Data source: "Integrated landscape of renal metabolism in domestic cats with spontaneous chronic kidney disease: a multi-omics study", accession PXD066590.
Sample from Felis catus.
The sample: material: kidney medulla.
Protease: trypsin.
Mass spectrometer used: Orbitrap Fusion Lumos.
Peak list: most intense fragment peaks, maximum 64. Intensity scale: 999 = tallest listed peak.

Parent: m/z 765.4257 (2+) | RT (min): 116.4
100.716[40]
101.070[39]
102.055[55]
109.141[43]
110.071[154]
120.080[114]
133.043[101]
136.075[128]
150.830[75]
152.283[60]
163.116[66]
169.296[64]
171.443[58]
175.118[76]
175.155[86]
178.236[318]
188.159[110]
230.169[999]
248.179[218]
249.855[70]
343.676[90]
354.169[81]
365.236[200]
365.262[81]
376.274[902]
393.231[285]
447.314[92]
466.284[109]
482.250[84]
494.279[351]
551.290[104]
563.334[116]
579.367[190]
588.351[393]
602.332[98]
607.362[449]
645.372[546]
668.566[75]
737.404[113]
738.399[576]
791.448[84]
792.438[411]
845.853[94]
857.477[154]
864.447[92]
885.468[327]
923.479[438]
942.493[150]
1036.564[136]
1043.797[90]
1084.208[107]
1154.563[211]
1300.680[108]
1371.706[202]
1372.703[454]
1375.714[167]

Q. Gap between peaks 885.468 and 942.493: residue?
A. gap=57.025; residue=glycine (G); residue mass=57.021

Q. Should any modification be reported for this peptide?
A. Yes, the peptide is modified: a TMT 6/10/11-plex tag on the N-terminus and a TMT 6/10/11-plex tag on K9.

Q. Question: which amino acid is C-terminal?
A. Lysine (K)

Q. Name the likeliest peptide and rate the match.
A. (+229.16)-YTIMFGPDK(+229.16)
Estimated confidence: 0.99

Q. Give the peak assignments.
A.
m/z 120.080: imm. F
m/z 136.075: imm. Y
m/z 230.169: whole tag
m/z 365.236: a1
m/z 376.274: y1
m/z 393.231: b1
m/z 466.284: a2
m/z 494.279: b2
m/z 579.367: a3
m/z 588.351: y3
m/z 607.362: b3
m/z 645.372: y4
m/z 738.399: b4
m/z 792.438: y5
m/z 857.477: a5
m/z 885.468: b5
m/z 923.479: y6
m/z 942.493: b6
m/z 1036.564: y7
m/z 1154.563: b8

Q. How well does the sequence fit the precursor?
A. The theoretical value, m/z 765.4255, yields a relative error of +0.2 ppm.

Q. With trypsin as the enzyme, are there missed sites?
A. The peptide contains none.

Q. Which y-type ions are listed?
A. y1, y3, y4, y5, y6 and y7.